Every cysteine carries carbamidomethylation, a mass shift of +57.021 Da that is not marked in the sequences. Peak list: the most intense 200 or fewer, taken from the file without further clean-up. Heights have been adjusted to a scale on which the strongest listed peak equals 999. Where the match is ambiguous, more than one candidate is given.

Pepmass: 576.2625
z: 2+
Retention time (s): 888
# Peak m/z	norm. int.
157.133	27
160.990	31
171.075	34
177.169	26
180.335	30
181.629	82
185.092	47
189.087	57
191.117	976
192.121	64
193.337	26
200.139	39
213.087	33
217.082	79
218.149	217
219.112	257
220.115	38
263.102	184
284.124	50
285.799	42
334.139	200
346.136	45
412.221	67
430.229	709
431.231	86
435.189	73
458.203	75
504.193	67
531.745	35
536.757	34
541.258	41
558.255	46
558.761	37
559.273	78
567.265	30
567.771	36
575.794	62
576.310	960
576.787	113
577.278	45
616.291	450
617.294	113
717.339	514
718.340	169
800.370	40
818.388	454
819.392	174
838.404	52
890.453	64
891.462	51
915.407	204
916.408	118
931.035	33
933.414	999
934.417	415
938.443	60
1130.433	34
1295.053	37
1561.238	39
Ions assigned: 185.09 = int(PD-CO) | 189.09 = int(DT-CO) | 191.12 = a(2) | 192.12 = a(2) isotope | 200.14 = y(2)-H2O | 213.09 = int(PD) | 217.08 = int(DT) | 218.15 = y(2) | 219.11 = b(2) | 220.12 = b(2) isotope | 263.10 = int(FD) | 284.12 = int(GEP) | 334.14 = b(3) | 412.22 = y(4)-H2O | 430.23 = y(4) | 431.23 = y(4) isotope | 435.19 = b(4) | 458.20 = y(9)-H2O 2+ | 541.26 = y(5)-H2O | 559.27 = y(5) | 616.29 = y(6) | 617.29 = y(6) isotope | 717.34 = y(7) | 718.34 = y(7) isotope | 800.37 = y(8)-H2O | 818.39 = y(8) | 819.39 = y(8) isotope | 915.41 = y(9)-H2O | 916.41 = y(9)-H2O isotope | 933.41 = y(9) | 934.42 = y(9) isotope
Peptide: AFDTTGEPDAK [high, 99%]
Monoisotopic mass: 1150.5142 Da
Mass error: -3.3 ppm
Source protein: Asparagine synthetase [glutamine-hydrolyzing] 1 (ASN1, P49089)
Residues: 457-467
Precursor neutral mass: 1150.510 Da

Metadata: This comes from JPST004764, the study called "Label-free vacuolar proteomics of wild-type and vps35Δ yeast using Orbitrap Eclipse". This sample is of Saccharomyces cerevisiae origin. Experimental condition: strain: BY4741; material: isolated vacuoles; genotype: vps35 deletion; time: stationary phase. Peptides were generated by digestion with trypsin. Instrument: Orbitrap Eclipse; fragmentation: HCD.